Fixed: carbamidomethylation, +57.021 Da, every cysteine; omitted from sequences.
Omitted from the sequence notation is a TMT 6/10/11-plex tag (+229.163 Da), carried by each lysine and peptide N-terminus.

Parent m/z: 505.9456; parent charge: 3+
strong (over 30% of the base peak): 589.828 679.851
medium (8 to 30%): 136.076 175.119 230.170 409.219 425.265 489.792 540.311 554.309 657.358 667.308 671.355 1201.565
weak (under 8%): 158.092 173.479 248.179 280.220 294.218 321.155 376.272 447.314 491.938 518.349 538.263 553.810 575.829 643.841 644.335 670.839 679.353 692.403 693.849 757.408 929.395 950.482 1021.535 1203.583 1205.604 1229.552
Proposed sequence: KFDEEAYR
Assignment confidence: 99%
Precursor mass error: +1.0 ppm
Cleavages seen: 6 of 7
Taxon: Chlamydomonas reinhardtii
Neutral mass: 1514.815 Da
Order not fixed by the main ion series: F2-D3
Fragment ions: 589.828 [b6++] | 425.265 [b3++] | 554.309 [b5++] | 667.308 [y5] | 175.119 [y1] | 136.076 [Imm-Y] | 671.355 [b7++] | 230.170 [cleaved tag] | 409.219 [y3] | 489.792 [b4++] | 538.263 [y4] | 929.395 [y7] | 158.092 [y1-NH3] | 321.155 [y2-NH3] | 294.218 [b1++]

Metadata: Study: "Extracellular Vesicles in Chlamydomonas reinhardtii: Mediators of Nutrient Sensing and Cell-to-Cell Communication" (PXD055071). The sample was obtained from Chlamydomonas reinhardtii. Sample conditions: material: extracellular vesicles from culture medium. The protease here was trypsin. The fragmentation method was HCD, and the measurements were made on Orbitrap Fusion.